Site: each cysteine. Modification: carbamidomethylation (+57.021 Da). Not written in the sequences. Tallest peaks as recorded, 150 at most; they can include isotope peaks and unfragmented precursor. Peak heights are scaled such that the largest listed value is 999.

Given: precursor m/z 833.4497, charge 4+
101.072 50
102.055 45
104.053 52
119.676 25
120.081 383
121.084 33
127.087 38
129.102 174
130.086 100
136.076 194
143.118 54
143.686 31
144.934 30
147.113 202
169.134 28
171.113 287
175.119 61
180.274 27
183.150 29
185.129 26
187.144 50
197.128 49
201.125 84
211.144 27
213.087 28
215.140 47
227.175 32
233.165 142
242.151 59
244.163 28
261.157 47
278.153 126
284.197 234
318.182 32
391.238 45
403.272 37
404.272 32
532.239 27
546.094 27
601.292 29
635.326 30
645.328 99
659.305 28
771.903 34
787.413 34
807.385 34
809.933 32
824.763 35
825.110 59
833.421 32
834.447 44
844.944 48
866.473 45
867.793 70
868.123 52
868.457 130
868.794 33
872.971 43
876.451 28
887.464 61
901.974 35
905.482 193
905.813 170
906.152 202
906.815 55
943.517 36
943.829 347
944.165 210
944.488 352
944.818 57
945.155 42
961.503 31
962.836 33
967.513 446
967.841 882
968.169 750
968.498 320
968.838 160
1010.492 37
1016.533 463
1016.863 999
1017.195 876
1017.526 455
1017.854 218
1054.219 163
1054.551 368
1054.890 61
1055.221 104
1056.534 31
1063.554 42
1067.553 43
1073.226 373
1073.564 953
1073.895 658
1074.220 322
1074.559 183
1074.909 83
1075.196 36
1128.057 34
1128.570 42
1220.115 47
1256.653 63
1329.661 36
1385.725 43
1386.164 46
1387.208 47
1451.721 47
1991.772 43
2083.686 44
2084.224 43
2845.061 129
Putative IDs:
- IGLFADIELSRNEALAALLRDGETLEELMK 90%
Modified residues: none | Mass error: +4.7 ppm | Intensity explained: 74% | Backbone bonds with an ion: 12 of 29 | From protein: Plastin-3 (PLS3, P13797) | Position in protein: 237-266 | Protein's organism: Homo sapiens | Residues the ladder does not order: L9-L15, A16-E27
Fragment ions:
mz,ion
147.11,y(1) +K
278.15,y(2) +M
391.24,y(3) +L
844.94,y(15)²⁺
824.76,y(22)³⁺
867.79,y(23)³⁺ +E
905.48,y(24)³⁺ +I
943.83,y(25)³⁺ +D
967.51,y(26)³⁺ +A
1016.53,y(27)³⁺ +F
1054.22,y(28)³⁺ +L
1073.23,y(29)³⁺ +G
171.11,b(2) +IG
284.20,b(3) +L
129.10,y(1)-H2O
130.09,y(1)-NH3
143.12,a(2)
318.18,GLF internal
102.06,immonium E
104.05,immonium M
120.08,immonium F
121.08,immonium F 13C
868.12,y(23)³⁺ 13C
868.46,y(23)³⁺ 13C2
868.79,y(23)³⁺ 13C3
905.81,y(24)³⁺ 13C
906.15,y(24)³⁺ 13C2
944.17,y(25)³⁺ 13C
967.84,y(26)³⁺ 13C
968.17,y(26)³⁺ 13C2
968.50,y(26)³⁺ 13C3
1016.86,y(27)³⁺ 13C
1017.20,y(27)³⁺ 13C2
1017.53,y(27)³⁺ 13C3
1054.55,y(28)³⁺ 13C
1054.89,y(28)³⁺ 13C2
1055.22,y(28)³⁺ 13C3
1073.56,y(29)³⁺ 13C
1073.90,y(29)³⁺ 13C2
1074.22,y(29)³⁺ 13C3

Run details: Sample from Homo sapiens. Proteolysis: trypsin. The fragments were produced by HCD.